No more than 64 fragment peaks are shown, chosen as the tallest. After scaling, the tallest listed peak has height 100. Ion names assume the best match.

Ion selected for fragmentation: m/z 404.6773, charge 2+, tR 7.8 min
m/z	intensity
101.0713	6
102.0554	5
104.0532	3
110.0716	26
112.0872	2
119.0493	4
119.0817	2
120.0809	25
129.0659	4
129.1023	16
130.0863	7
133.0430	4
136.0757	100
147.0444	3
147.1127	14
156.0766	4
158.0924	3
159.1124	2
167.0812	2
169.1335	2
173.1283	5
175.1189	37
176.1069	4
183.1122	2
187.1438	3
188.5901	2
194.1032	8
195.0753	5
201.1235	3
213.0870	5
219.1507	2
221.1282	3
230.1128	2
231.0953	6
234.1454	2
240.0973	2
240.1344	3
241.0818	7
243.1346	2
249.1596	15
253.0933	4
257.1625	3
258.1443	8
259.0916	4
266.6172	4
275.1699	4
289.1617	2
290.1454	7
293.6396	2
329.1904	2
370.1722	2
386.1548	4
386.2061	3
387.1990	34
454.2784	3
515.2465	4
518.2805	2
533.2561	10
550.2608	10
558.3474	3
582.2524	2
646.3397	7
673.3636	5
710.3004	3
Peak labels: 147.11 (y1 +K); 275.17 (y3 +AG); 550.26 (y5 +M[Oxidation]Q); 259.09 (b2 +EE); 129.10 (y1-H2O); 130.09 (y1-NH3); 257.16 (y3-H2O); 258.14 (y3-NH3); 386.21 (y4-NH3); 241.08 (b2-H2O); 102.06 (a1); 231.10 (a2); 101.07 (immonium Q); 104.05 (immonium M)
Ranked matches:
#1 EEM[Oxidation]QAGK, 0.90
PTMs: oxidation on M3
Molecular formula: C31H53N9O14S
Theoretical neutral mass: 807.3433 Da
Precursor mass error: -4.0 ppm
Matched intensity: 20%
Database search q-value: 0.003
Protein match: CCR4-NOT transcription complex subunit 4 (CNOT4, O95628)
Protein positions: 226-232
Organism: Homo sapiens
Measured neutral mass: 807.340 Da
Residues whose order the peaks leave open: M3-Q4, A5-G6

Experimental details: The sample was sourced from Homo sapiens. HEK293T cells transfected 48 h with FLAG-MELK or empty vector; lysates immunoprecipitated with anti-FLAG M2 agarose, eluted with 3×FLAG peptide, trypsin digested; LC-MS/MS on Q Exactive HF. Conditions of this sample: strain: HEK293T; material: cell lysate; extract: anti-FLAG immunoprecipitate, 3×FLAG peptide eluate; time: 48 h after transfection. Digested with trypsin. Which instrument and fragmentation? Q Exactive HF and HCD.